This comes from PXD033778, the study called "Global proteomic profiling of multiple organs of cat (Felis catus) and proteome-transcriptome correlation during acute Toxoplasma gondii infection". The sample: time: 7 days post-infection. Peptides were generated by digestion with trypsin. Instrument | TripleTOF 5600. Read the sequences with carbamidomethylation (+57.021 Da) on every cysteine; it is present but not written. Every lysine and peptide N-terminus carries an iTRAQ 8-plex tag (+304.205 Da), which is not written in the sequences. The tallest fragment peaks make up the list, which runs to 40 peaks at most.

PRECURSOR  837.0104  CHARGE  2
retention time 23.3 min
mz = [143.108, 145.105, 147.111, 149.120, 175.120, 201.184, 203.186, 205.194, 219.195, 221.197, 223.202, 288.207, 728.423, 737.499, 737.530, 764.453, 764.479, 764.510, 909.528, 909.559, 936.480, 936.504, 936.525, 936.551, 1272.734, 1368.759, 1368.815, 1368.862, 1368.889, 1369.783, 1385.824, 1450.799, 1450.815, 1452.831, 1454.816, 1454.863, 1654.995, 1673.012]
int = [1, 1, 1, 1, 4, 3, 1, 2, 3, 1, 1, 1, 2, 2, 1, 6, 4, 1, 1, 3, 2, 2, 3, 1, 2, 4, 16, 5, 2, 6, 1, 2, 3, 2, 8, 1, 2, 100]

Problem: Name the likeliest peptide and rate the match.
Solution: KGDTVYILR [high]

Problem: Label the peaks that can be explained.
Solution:
175.120 → y1
288.207 → y2
737.499 → b1
764.479 → y6
909.559 → b3
936.525 → y8
1272.734 → b6
1368.815 → b7-NH3
1385.824 → b7

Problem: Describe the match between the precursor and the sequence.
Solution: Calc. m/z 837.0139, error -4.2 ppm.

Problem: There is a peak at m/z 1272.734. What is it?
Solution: m/z: 1272.734 | Ion: b6 | Description: the first 6 residues (KGDTVY), charge 1+

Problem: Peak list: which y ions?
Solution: y1, y2, y6 and y8.

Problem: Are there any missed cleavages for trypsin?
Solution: No cut occurred after K1, so the count is 1.